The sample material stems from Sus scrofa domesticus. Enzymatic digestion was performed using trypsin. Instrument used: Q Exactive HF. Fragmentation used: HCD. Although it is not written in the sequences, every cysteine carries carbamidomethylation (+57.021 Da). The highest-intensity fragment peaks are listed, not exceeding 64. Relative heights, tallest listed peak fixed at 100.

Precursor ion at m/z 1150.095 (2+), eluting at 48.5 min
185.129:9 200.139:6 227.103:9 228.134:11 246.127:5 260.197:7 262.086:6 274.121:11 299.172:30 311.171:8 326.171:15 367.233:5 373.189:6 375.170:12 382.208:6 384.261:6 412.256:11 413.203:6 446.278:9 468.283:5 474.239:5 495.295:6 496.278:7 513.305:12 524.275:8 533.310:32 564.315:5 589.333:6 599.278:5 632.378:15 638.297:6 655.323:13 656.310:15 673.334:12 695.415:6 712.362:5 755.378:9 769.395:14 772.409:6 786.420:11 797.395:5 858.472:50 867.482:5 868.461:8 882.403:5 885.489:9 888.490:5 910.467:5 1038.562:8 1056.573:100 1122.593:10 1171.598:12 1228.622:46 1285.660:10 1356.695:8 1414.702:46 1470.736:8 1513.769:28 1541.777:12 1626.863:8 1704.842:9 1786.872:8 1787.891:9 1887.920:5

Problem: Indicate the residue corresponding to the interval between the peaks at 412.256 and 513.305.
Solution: Delta = 101.049; match: threonine (T) (residue mass 101.048).

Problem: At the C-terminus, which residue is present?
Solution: K = lysine.

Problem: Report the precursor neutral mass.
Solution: First m/z − 1.00728, then × 2: 2298.175 Da.

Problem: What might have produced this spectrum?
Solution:
  ALNLTCIVWGDPTPEVSWLK | 0.99

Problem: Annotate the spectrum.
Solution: b2 at 185.129; internal LN-CO at 200.139; internal PE at 227.103; internal LN at 228.134; internal CI-CO at 246.127; y2 at 260.197; internal TC at 262.086; internal CI at 274.121; b3 at 299.172; internal PEV at 326.171; internal CIV at 373.189; internal LTC at 375.170; a4 at 384.261; b4 at 412.256; internal PEVS at 413.203; y3 at 446.278; internal TCIV at 474.239; b5-H2O at 495.295; b5-NH3 at 496.278; b5 at 513.305; internal PTPEV at 524.275; y4 at 533.310; y5 at 632.378; b6-H2O at 655.323; b6-NH3 at 656.310; b6 at 673.334; internal PEVSWL at 712.362; b7-NH3 at 769.395; b7 at 786.420; y7 at 858.472; b8-H2O at 867.482; b8-NH3 at 868.461; b8 at 885.489; y9-H2O at 1038.562; y9 at 1056.573; y10 at 1171.598; y11 at 1228.622; y12 at 1414.702; y13 at 1513.769; y14 at 1626.863; y15 at 1786.872; y16 at 1887.920
Probably co-isolated: GTCNYYANAYSFWLATIER, 2+, precursor 1150.53. Ions: y5 at 589.333; y7 at 888.490; y9 at 1122.593; y10 at 1285.660; y11 at 1356.695; y12 at 1470.736; y13 at 1541.777; y14 at 1704.842